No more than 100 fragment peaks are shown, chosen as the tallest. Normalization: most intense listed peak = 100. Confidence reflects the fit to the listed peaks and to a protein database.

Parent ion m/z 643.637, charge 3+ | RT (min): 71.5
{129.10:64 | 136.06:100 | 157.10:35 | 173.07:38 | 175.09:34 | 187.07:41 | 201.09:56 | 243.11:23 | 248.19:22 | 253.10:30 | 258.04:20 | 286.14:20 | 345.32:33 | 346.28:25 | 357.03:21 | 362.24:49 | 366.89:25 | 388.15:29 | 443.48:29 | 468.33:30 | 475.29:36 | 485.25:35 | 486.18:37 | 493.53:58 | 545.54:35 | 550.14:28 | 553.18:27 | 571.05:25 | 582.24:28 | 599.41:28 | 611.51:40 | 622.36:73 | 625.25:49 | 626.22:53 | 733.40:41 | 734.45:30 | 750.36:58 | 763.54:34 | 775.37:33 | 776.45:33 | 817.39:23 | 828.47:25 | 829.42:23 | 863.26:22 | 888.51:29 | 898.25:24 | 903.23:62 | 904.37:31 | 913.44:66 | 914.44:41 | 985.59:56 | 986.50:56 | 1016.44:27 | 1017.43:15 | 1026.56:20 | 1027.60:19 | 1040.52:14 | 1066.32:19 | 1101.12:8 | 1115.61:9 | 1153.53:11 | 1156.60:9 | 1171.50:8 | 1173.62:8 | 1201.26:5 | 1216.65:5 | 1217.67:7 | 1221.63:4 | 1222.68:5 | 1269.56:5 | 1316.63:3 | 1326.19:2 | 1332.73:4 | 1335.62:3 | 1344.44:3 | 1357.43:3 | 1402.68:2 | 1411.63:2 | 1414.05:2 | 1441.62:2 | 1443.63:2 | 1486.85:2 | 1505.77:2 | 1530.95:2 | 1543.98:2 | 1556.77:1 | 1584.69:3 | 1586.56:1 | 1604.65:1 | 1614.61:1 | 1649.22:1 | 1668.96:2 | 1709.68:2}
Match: GNHM(ox)DFGQLYQFLNTK
Reliability: firm
Modifications: oxidation on M4
Formula: C86H125N23O26S
Intensity explained: 39%
Backbone bonds with an ion: 9 of 15
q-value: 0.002
From protein: RWD domain-containing protein 2B (RWDD2B, P57060)
Taxon: Homo sapiens
Stretches of unproven order: G1-D5, F6-G7, T15-K16
Marked peaks: y_1-18 = 129.10, immonium Y = 136.06, y_2 = 248.19, b_5(2+) = 286.14, y_3 = 362.24, b_7(2+) = 388.15, b_8-18(2+) or b_8-17(2+) = 443.48, y_4 = 475.29, b_5-18 = 553.18, b_5 = 571.05, y_5 = 622.36, y_6-17 = 733.40, y_6 = 750.36, b_7 or b_13-18(2+) = 775.37, b_8 = 903.23, b_8 13C = 904.37, y_7 = 913.44, y_7 13C = 914.44, b_9 = 1016.44, b_9 13C = 1017.43, y_8 = 1026.56

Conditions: Species sampled: Homo sapiens. The sample: strain: HEK293T; material: cells; extract: GFP-Trap immunoprecipitate, on-bead tryptic digest. Digested with trypsin. Precursors were fragmented using HCD; instrument: Orbitrap Fusion. MS2 resolution: low (0.5 m/z tolerance).